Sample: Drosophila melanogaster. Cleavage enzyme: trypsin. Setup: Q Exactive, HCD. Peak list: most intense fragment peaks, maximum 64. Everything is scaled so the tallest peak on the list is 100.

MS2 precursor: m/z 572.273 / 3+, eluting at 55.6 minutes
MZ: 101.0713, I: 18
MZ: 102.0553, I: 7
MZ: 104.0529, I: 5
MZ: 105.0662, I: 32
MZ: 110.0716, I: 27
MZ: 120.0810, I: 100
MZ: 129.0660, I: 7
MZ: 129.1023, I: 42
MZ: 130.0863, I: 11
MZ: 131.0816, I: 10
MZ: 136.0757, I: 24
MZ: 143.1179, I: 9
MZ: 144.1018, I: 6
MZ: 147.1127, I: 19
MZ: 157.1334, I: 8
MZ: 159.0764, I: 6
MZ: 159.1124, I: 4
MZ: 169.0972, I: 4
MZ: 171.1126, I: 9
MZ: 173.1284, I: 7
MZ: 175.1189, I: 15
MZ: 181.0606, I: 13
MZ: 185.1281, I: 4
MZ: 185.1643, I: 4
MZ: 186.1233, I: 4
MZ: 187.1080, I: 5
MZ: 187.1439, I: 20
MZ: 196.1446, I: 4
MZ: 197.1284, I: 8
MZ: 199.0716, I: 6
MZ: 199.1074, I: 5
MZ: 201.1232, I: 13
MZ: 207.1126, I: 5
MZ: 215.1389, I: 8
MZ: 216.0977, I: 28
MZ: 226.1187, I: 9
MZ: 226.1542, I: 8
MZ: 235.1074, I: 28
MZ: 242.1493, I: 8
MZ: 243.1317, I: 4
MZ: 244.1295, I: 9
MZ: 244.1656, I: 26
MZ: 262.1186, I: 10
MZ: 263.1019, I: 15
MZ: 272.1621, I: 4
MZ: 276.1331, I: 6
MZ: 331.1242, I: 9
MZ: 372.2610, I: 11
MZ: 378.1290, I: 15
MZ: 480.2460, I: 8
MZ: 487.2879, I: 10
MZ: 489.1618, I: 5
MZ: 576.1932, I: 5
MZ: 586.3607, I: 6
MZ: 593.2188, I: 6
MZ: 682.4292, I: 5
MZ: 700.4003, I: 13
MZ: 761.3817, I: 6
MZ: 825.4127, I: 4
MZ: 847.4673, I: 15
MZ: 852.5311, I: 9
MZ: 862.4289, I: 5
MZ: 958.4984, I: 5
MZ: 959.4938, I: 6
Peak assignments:
147.1127  y1 +K
244.1656  y2 +P
372.2610  y3 +K
487.2879  y4 +D
586.3607  y5 +V
700.4003  y6 +N
847.4673  y7 +F
216.0977  b2 +SQ
331.1242  b3 +D
593.2188  b5 +FD
129.1023  y1-18
130.0863  y1-17
226.1542  y2-18
958.4984  y8-17
199.0716  b2-17
576.1932  b5-17
378.1290  internal DFD
101.0713  imm Q
120.0810  imm F
959.4938  y8-17+i
ID: SQDFDFQFNVDKPK
P(correct): 0.99
PTMs: none
Chemical formula: C78H111N19O25
Share of listed intensity explained: 47%
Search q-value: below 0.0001
Order taken from the database: S1-Q2, F4-D5, F6-Q7